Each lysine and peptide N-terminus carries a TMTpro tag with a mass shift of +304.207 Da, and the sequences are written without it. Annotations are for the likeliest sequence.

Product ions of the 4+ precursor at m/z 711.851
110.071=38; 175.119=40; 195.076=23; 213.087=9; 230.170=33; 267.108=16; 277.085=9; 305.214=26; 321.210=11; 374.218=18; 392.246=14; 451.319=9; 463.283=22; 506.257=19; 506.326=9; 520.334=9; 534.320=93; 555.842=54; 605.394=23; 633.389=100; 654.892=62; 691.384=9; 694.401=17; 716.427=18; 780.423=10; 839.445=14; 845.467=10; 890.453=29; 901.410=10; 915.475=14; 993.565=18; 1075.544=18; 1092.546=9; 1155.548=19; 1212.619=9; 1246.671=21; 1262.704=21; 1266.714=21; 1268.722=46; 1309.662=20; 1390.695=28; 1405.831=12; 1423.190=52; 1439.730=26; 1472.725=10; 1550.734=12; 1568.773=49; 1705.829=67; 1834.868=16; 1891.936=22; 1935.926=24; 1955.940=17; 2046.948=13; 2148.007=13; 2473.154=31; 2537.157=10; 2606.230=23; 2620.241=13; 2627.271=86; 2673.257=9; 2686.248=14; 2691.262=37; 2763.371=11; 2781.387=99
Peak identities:
175.119 → y1+
506.257 → y4+
1439.730 → y10+
1568.773 → y11+
1705.829 → y12+
1834.868 → y13+
1935.926 → y14+
463.283 → b2+
534.320 → b3+
633.389 → b4+
780.423 → b5+
2046.948 → y15-H2O+
2148.007 → y16-CH4SO+
716.427 → b5-CH4SO+
845.467 → b6-CH4SO+
1212.619 → b9-CH4SO+
506.326 → a3+
605.394 → a4+
110.071 → immonium H
305.214 → cleaved tag
Best candidate: GTAVM[+15.9949]ETEHEEGEGKETTER
Estimated confidence: 99%
Lower-ranked matches: none close
Explained intensity: 38% | Backbone bonds with an ion: 11 of 19 | Measured neutral mass: 2843.375 Da | Residues the ladder does not order: G1-T2, E11-E16, T17-E19

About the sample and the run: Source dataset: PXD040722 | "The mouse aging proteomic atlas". Organism of origin: Mus musculus. Proteolysis: trypsin. The instrument used was Orbitrap Fusion Lumos.